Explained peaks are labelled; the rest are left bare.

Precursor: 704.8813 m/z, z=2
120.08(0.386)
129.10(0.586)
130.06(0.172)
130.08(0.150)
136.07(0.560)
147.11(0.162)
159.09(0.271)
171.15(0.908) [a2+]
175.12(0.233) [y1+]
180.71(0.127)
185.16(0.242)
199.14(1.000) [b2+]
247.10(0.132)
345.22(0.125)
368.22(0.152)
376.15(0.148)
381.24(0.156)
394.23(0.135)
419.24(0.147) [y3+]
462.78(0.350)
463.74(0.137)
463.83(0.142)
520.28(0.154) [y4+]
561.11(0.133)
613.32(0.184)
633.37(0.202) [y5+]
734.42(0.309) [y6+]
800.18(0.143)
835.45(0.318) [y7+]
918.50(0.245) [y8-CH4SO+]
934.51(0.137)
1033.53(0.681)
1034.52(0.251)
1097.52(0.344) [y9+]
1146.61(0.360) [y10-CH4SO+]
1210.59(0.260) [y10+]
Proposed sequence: VVLDM[Oxidation]TTLTIMR (confidence 99%)
PTMs: oxidation on M5 | Chemical formula: C60H109N15O19S2 | Cleavages seen: 8 of 11 | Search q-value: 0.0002 | Residues whose order the peaks leave open: D4-M5, I10-M11

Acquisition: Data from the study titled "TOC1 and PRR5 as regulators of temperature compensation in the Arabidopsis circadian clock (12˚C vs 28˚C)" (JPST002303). Species of origin: Arabidopsis thaliana. Proteins were digested with trypsin. Instrument and fragmentation method: Orbitrap Exploris 480, HCD.